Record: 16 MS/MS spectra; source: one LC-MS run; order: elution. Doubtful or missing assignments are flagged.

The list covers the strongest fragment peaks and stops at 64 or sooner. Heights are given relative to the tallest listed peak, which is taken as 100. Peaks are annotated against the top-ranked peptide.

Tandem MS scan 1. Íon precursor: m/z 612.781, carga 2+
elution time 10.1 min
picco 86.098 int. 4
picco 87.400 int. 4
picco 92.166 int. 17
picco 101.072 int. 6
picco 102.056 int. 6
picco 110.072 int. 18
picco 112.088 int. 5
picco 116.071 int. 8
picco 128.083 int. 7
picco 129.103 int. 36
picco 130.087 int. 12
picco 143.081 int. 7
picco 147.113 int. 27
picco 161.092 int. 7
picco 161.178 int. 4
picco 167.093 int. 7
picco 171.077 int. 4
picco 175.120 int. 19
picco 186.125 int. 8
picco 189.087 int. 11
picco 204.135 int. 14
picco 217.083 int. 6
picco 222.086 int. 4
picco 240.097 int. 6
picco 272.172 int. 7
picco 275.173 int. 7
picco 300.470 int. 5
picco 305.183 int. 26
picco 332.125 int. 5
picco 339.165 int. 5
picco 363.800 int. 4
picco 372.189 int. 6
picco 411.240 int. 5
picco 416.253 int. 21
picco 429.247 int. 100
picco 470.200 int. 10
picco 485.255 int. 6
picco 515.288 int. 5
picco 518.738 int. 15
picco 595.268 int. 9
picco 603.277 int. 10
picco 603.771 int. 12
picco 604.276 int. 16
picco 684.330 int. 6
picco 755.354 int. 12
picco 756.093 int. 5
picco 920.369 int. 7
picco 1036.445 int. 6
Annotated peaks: 129.10 y1-H2O | 147.11 y1 | 305.18 y3 | 110.07 imm H | 604.28 p-NH3 2+ | 518.74 y10 2+ | 204.14 y2 | 130.09 y1-NH3 | 755.35 y7 | 603.77 p-H2O 2+ | 189.09 b2 | 470.20 b5 | 186.13 y2-H2O | 161.09 a2 | 920.37 b9 | 684.33 y6 | 171.08 b2-H2O
First choice: STSGHAYTDTGK
Reliability: 99%

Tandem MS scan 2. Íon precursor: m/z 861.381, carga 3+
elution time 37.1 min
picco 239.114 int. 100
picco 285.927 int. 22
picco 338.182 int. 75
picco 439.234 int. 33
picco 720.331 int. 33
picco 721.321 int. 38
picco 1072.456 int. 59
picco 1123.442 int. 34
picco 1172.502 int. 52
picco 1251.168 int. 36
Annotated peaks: 239.11 b2 | 338.18 b3 | 1072.46 y19 2+ | 1172.50 y21 2+ | 439.23 b4 | 720.33 y7
First choice: THVTPMDEEEN[Deamidated]EVNHVSGGQESR
Reliability: 25%
Also possible: THVTPMDEEENEVN[Deamidated]HVSGGQESR (prob. 20%); THVTPMDEEENEVNHVSGGQ[Deamidated]ESR (prob. 10%)
Same sequence; the site is what is uncertain.

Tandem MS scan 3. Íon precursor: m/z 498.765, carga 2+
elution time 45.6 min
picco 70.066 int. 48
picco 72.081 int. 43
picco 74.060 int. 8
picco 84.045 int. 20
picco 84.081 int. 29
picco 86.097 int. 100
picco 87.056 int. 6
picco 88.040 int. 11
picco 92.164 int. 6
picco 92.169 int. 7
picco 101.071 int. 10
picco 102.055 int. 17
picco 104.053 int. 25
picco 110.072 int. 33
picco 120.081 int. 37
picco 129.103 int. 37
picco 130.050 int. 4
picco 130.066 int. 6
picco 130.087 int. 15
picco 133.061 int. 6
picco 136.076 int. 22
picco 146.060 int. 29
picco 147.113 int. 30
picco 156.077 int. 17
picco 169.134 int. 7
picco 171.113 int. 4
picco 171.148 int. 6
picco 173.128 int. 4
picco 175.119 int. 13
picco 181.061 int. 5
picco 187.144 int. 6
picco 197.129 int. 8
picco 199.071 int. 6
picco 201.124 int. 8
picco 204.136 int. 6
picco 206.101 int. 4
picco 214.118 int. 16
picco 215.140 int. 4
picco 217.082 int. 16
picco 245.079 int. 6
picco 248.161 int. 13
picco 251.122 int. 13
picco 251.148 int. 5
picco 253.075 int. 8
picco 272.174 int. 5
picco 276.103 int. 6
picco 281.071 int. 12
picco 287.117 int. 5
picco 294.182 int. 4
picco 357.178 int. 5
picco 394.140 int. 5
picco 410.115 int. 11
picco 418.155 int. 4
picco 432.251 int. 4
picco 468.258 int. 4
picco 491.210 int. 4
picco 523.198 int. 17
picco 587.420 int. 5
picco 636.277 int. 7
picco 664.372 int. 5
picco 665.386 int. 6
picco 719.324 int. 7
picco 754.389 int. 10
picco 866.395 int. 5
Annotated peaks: 86.10 imm L/I | 129.10 y1-H2O | 110.07 imm H | 147.11 y1 | 84.08 imm K-NH3 | 84.05 imm E-H2O | 102.06 imm E | 523.20 b4 | 130.09 y1-NH3 | 248.16 y2 | 281.07 b2 | 410.12 b3 | 74.06 imm T | 253.08 a2 | 636.28 b5
First choice: C[Pyro-carbamidomethyl]HELIITK
Reliability: 75%

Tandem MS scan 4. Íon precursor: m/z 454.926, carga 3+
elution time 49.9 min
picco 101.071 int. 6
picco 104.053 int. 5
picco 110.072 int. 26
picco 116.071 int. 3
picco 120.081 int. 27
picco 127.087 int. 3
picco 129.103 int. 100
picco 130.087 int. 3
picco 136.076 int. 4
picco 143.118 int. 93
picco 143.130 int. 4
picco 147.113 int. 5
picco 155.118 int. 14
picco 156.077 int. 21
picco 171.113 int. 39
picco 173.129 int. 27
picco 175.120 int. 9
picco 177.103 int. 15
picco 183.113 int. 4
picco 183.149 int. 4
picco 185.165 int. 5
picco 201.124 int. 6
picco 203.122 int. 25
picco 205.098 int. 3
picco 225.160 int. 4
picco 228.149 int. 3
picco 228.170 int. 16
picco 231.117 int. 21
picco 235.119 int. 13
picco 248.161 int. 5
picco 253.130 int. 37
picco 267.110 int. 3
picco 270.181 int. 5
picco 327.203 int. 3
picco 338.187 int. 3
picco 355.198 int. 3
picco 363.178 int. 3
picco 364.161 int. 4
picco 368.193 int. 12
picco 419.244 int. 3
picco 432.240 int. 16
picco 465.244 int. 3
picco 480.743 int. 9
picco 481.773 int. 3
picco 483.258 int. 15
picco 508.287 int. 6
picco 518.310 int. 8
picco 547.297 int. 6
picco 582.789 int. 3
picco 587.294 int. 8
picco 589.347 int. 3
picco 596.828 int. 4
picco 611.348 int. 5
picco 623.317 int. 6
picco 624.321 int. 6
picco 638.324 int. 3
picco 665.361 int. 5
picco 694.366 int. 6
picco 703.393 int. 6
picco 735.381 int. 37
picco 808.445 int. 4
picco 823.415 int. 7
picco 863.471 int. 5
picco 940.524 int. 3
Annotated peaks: 143.12 a2 | 171.11 b2 | 735.38 y7 | 253.13 y2 | 173.13 SI-CO internal | 110.07 imm H | 203.12 VM-CO internal | 231.12 VM internal | 156.08 y1 | 432.24 y8 2+ | 228.17 VK internal | 483.26 PGSIQ internal | 235.12 y2-H2O | 368.19 y7 2+ | 101.07 imm Q | 201.12 SI internal | 547.30 y10 2+ | 863.47 y8 | 104.05 imm M | 270.18 b3 | 364.16 y3-NH3 | 596.83 y11 2+ | 183.11 SI-H2O internal | 355.20 PGSI internal | 481.77 y9 2+ | 638.32 y6 | 363.18 y3-H2O
First choice: GLVMVKPGSIQPH
Reliability: 99%

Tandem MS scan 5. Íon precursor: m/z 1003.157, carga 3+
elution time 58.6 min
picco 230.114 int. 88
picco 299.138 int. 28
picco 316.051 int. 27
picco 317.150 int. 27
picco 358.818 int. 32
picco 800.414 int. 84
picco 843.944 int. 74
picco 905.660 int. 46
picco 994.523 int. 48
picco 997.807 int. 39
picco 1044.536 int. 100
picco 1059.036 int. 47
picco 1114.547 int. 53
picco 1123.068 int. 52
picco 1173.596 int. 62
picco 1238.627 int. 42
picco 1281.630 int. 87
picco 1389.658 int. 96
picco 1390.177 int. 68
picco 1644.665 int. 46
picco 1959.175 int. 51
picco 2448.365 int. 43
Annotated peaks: nothing assigned
First choice: no peptide assigned

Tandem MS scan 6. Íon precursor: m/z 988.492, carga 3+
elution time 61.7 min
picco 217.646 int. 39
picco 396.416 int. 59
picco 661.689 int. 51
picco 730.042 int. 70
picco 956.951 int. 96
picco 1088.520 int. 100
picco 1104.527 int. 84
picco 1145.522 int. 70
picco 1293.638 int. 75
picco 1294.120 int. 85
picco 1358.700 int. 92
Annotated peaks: 1088.52 y20 2+ | 1358.70 b13 | 1294.12 y24 2+ | 1104.53 y10 | 1293.64 b24-NH3 2+ | 1145.52 y21 2+
First choice: KTFPTVNPSTGEVIC[Carbamidomethyl]Q[Deamidated]VAEGNKEDVDK
Reliability: 50%
Also possible: KTFPTVNPSTGEVIC[Carbamidomethyl]QVAEGNKEDVDK picked at isotope +1 (prob. 5%)
The 1 Da shift has two readings: isotope or deamidation.

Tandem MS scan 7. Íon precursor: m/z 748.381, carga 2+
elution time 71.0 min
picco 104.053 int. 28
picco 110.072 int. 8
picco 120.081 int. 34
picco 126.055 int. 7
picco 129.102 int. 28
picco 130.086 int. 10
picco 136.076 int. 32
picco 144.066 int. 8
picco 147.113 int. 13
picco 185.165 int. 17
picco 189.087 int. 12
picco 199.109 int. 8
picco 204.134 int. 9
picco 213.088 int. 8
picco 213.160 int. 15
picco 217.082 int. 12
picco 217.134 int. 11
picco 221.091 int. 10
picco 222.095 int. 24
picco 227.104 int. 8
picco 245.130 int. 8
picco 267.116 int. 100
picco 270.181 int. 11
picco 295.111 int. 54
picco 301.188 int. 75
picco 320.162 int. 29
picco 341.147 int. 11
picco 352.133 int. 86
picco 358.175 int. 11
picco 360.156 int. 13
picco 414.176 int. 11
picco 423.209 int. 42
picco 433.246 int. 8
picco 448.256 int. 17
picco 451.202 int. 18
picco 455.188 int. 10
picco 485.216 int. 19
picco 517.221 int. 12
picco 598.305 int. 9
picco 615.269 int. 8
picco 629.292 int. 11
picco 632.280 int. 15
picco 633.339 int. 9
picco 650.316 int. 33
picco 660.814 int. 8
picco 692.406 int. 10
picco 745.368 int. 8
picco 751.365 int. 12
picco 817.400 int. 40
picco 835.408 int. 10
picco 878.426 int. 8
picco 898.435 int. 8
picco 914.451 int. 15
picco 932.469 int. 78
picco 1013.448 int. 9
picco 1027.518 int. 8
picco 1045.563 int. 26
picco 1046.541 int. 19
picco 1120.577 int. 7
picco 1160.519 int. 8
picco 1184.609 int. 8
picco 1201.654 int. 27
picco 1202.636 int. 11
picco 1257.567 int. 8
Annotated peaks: 267.12 a2 | 352.13 b3 | 932.47 y8 | 301.19 y3 | 295.11 b2 | 423.21 a4 | 120.08 imm F | 136.08 imm Y | 320.16 YGV internal | 129.10 y1-H2O | 104.05 imm M | 485.22 PW[Oxidation]NA internal | 451.20 b4 | 185.17 VL-CO internal | 448.26 y4 | 213.16 VL internal | 632.28 PW[Oxidation]NAF internal | 147.11 y1 | 270.18 GVL internal | 414.18 PW[Oxidation]N internal | 217.13 FP-CO internal | 835.41 y7 | 221.09 YG internal | 130.09 y1-NH3 | 204.13 y2 | 633.34 y6 | 245.13 FP internal | 433.25 YGVL internal | 1184.61 y11-NH3
First choice: MYGVLPW[Oxidation]NAFPGK
Reliability: 75%

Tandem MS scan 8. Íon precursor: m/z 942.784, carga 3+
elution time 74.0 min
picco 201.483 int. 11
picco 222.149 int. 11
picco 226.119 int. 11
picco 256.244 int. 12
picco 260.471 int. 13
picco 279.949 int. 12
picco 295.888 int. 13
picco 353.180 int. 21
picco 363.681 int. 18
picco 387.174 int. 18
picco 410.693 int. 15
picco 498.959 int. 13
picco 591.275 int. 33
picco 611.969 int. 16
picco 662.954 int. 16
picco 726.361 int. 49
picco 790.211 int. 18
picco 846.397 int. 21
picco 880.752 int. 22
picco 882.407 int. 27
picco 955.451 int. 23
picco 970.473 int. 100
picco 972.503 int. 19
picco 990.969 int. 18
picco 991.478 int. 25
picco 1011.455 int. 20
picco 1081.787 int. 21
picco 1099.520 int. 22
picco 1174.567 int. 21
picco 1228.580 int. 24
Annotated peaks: 970.47 y10 | 726.36 y8 | 591.28 b6 | 991.48 y20 2+ 13C | 1228.58 y12 | 1099.52 y11 | 353.18 PSAP internal | 846.40 b9 | 990.97 y20 2+ | 363.68 y8 2+
First choice: SPSYGVPSAPPTLEGSAEEPFPGGGEGPR
Reliability: 60%

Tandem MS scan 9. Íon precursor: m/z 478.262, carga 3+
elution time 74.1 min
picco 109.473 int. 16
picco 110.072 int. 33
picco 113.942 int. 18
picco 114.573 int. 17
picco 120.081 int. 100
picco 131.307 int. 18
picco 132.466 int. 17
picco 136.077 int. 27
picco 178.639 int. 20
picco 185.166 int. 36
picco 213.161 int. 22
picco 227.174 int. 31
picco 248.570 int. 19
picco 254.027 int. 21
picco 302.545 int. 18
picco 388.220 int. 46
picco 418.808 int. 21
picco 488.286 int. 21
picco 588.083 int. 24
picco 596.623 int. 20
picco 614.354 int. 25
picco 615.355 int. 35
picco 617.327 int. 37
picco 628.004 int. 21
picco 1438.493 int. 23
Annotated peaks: 120.08 imm F | 617.33 y5 | 227.17 b2 | 488.29 y4
First choice: ILFAPGSEEAIER picked at isotope +1
Reliability: 80%

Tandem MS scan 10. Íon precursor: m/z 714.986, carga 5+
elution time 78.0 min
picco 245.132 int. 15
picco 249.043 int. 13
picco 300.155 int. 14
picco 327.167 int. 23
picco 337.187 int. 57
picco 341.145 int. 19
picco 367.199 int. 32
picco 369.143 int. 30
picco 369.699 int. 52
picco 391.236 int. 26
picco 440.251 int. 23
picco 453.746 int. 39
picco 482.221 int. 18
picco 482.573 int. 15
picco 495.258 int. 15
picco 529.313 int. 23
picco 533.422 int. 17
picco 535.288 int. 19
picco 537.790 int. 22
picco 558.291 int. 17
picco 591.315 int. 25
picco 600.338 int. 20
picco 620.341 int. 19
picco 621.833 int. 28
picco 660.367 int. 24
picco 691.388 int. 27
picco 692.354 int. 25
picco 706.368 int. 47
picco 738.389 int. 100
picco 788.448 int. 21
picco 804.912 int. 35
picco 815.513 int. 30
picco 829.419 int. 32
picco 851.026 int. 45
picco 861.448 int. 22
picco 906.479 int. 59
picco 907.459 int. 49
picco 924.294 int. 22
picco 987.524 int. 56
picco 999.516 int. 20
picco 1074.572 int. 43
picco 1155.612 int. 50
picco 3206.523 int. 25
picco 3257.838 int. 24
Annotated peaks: 738.39 y8 | 906.48 y10 | 337.19 APAP internal | 987.52 b11 | 369.70 y8 2+ | 1155.61 b13 | 1074.57 y12 | 453.75 y10 2+ | 367.20 PAPT internal | 621.83 y14 2+ | 327.17 PTQ internal | 440.25 PTQL internal | 537.79 y12 2+ | 535.29 PAPTPA internal | 620.34 b7 | 495.26 PAPTQ internal
First choice: APLPPSGPAQAPAPTPAPTQLPTPAPAPAPAPASGPGPR picked at isotope +2
Reliability: 45%
Also possible: APLPPSGPAQAPAPTPAPTQ[Deamidated]LPTPAPAPAPAPASGPGPR picked at isotope +1 (prob. 15%)
The 1 Da shift has two readings: isotope or deamidation.

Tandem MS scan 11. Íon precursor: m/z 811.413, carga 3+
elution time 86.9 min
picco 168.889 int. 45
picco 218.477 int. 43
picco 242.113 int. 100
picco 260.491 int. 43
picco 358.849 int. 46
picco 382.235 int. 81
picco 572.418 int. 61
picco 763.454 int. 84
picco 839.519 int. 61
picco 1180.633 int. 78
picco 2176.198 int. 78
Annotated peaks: nothing assigned
First choice: unassigned

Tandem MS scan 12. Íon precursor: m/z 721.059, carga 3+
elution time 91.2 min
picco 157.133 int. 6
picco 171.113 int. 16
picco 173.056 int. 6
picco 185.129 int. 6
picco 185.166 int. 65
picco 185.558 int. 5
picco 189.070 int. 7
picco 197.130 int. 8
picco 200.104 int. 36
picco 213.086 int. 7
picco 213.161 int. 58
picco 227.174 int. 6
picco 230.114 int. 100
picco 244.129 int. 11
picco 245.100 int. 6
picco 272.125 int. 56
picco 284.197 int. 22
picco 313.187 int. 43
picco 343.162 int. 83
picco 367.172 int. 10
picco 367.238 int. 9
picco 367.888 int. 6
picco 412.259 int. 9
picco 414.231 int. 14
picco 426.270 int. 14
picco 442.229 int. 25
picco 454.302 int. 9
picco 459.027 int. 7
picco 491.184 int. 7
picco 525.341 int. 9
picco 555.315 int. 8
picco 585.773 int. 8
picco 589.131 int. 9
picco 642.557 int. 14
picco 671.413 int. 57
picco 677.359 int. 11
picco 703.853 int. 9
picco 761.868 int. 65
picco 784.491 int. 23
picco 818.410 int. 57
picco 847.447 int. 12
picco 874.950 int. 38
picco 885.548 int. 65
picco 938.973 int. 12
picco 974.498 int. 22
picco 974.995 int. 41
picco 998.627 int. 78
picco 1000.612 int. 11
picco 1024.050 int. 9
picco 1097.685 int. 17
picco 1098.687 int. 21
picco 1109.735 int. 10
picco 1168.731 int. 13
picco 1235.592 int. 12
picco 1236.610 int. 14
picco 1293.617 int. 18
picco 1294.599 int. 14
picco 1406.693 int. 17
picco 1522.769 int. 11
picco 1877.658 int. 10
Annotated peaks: 185.17 a2 | 213.16 b2 | 818.41 y14 2+ | 975.00 y17 2+ 13C | 874.95 y15 2+ | 974.50 y17 2+ | 1024.05 y18 2+ | 525.34 b5 | 412.26 b4
First choice: IVQALNANVWSNVVM[Oxidation]KSDR picked at isotope +1
Reliability: 40%

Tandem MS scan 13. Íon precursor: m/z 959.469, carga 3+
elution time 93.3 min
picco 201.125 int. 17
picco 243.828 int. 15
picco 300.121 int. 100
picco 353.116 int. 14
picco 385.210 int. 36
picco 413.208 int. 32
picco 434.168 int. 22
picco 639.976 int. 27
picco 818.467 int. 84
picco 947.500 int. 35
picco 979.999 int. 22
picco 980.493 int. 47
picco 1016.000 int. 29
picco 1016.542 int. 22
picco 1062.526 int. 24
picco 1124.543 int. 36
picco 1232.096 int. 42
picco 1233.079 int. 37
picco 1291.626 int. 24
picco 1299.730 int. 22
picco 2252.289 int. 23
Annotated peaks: nothing assigned
First choice: unknown

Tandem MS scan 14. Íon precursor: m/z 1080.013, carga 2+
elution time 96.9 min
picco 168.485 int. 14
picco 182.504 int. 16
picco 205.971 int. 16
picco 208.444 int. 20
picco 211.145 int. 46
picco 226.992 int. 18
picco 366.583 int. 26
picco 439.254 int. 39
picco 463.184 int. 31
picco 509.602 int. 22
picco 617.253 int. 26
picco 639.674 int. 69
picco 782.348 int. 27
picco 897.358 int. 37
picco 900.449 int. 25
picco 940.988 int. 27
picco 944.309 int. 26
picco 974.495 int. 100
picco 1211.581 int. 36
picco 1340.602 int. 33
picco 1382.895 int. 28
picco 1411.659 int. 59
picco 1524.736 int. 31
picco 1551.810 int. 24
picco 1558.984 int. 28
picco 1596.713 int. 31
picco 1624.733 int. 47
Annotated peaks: 1411.66 b13 | 1624.73 y15
First choice: TRLYDSVSSTDGEDSLERK picked at isotope +1
Reliability: 50%
Also possible: TAFDEAIAELDTLNEESYK (prob. 20%)
More than one peptide fits the precursor and some of the fragments.

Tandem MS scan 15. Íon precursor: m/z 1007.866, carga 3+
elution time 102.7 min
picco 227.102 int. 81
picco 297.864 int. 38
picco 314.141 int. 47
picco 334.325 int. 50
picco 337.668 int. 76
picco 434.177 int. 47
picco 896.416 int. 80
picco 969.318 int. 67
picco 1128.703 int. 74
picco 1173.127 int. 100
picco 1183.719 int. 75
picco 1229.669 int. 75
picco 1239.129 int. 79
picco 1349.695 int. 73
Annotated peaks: 1173.13 y21 2+ | 1229.67 y22 2+ | 1128.70 y10
First choice: ASEIC[Carbamidomethyl]LDDVATTEKELDTVEVLKAIQK picked at isotope +3
Reliability: 60%

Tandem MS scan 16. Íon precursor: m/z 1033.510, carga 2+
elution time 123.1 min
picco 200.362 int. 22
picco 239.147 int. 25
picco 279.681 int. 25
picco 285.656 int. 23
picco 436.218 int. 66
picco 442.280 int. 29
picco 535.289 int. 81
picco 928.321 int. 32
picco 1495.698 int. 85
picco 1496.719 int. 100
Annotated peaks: 535.29 y5 | 436.22 y4
First choice: VENQHDYQDITSVVAM[Oxidation]AK picked at isotope +2
Reliability: 55%

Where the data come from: The sample was sourced from Mus musculus. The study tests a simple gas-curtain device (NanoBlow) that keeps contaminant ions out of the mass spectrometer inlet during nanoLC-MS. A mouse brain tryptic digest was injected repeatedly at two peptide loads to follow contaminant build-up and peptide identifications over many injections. Sample conditions: material: brain tryptic digest; dose: 100 ng peptide injected. Digestion: trypsin. Precursors were fragmented using HCD; instrument: Q Exactive.